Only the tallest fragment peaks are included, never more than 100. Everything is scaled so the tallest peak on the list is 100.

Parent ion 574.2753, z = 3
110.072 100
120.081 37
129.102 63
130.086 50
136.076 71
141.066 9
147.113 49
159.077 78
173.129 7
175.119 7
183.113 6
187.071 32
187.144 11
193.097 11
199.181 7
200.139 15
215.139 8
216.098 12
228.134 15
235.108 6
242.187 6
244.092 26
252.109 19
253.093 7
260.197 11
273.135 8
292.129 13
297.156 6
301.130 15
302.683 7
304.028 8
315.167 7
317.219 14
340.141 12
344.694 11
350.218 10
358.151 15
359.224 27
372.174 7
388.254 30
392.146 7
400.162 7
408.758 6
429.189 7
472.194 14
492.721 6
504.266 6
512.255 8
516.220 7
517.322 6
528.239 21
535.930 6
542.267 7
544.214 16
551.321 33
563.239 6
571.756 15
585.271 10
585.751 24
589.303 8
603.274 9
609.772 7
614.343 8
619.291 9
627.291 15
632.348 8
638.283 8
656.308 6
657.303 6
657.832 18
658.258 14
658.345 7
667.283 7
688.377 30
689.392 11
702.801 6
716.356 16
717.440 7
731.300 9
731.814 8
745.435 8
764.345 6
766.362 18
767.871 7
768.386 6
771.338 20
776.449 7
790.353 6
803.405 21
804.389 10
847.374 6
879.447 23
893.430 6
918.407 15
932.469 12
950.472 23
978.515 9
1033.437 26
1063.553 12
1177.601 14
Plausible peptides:
* DAGYHNIFDHYAGLK | secure, 99%
Modifications: none; Explained intensity: 69%; Cleavages seen: 14 of 14; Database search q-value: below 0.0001; Neutral mass: 1719.804 Da; Residues the ladder does not order: none
Annotated peaks:
147.11: y1
260.20: y2
317.22: y3
388.25: y4
551.32: y5
688.38: y6
344.69: y6^2+
803.41: y7
950.47: y8
1063.55: y9
1177.60: y10
589.30: y10^2+
657.83: y11^2+
767.87: y13^2+
512.26: y13^3+
535.93: y14^3+
187.07: b2
244.09: b3
544.21: b5
658.26: b6
771.34: b7
918.41: b8
1033.44: b9
585.75: b10^2+
667.28: b11^2+
702.80: b12^2+
129.10: y1-18
130.09: y1-17
242.19: y2-18
932.47: y8-18
159.08: a2
216.10: a3
516.22: a5
200.14: int NI-28
228.13: int NI
235.11: int YA
252.11: int HN
253.09: int DH
273.14: int YH-28
292.13: int AGY
301.13: int YH
358.15: int GYH
400.16: int FDH
429.19: int AGYH
472.19: int GYHN
110.07: immonium H
120.08: immonium F
136.08: immonium Y
Likely interfering peptide: RKPYSIVLFDEVEK (3+), giving y4 504.27, y5 619.29, b5 632.35, b6 745.44, y6 766.36, y7 879.45, y8 978.52

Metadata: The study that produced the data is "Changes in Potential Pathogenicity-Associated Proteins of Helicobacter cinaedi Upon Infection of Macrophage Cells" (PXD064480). In terms of species, the sample is from Helicobacter cinaedi CCUG 18818 = ATCC BAA-847. Experimental condition: strain: ATCC BAA-847. Peptides were produced with trypsin as the protease. For these measurements the instrument was Q Exactive HF.